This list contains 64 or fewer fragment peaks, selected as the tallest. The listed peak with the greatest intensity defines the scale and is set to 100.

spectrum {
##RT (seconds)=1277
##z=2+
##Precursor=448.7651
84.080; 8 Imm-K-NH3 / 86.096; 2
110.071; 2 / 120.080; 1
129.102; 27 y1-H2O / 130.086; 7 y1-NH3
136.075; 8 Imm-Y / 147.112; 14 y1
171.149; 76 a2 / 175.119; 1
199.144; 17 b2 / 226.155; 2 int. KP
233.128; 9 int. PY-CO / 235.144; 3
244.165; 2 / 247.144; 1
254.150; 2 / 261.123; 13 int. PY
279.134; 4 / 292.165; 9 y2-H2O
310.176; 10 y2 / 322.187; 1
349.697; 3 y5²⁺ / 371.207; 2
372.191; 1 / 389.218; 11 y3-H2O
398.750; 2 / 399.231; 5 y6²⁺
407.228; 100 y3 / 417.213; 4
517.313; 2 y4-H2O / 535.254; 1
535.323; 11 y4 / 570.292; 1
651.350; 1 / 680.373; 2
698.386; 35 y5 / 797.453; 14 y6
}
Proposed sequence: VVYKPYK [0.99]
Modifications: none
Elemental formula: C45H69N9O10
Calculated monoisotopic mass: 895.5167 Da
Share of listed intensity explained: 92%
Neutral mass: 895.516 Da

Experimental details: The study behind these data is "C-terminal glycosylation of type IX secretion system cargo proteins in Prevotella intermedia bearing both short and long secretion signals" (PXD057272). The analysed material came from Prevotella intermedia ATCC 25611 = DSM 20706. Conditions of this sample: strain: ATCC 25611; medium: brain-heart infusion and tryptic soy broth with hemin, vitamin K and cysteine; time: 24 h growth. The proteins were cleaved with trypsin. Spectra from Orbitrap Fusion Lumos.